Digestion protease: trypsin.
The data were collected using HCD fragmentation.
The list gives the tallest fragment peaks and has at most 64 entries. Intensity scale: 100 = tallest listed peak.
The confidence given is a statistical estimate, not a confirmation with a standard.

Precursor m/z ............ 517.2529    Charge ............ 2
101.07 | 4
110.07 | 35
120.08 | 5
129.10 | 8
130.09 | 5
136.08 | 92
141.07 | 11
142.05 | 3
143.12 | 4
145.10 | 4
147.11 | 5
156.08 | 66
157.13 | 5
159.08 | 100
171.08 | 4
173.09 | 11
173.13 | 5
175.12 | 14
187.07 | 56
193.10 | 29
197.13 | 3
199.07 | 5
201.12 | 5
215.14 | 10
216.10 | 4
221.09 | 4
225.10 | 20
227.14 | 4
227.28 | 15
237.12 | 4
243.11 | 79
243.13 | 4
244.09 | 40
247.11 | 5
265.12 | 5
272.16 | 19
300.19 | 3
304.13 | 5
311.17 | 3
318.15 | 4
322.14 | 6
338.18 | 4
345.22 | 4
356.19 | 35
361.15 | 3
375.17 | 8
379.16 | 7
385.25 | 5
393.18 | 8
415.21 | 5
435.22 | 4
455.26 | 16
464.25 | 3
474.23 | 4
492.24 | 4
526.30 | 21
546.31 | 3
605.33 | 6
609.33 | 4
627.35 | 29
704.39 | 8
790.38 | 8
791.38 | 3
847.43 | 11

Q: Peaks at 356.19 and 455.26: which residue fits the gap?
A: The step is 99.07; valine (V) has residue mass 99.07 and matches it.

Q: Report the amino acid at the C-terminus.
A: Histidine, symbol H.

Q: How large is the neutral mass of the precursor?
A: The calculation (m/z − 1.00728) × 2 returns 1032.491 Da.

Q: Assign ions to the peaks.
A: y1 +H 156.08, y2 +S 243.11, y3 +I 356.19, y4 +V 455.26, y5 +A 526.30, y6 +T 627.35, y8 +GY 847.43, b2 +DA 187.07, b3 +G 244.09, y2-H2O 225.10, y3-H2O 338.18, y6-H2O 609.33, y8-H2O^2 415.21, a2 159.08, a3 216.10, internal-TA-CO 145.10, internal-TA 173.09, internal-IS-CO 173.13, internal-GY-CO 193.10, internal-IS 201.12, internal-GY 221.09, internal-YT-CO 237.12, internal-YT-H2O 247.11, internal-YT 265.12, internal-TAV 272.16, internal-VIS 300.19, internal-GYT-H2O 304.13, internal-GYT 322.14, internal-TAVI 385.25, internal-AGYT 393.18, internal-YTAV 435.22, H immonium 110.07, Y immonium 136.08

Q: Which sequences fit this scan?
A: DAGYTAVISH (confidence 99%)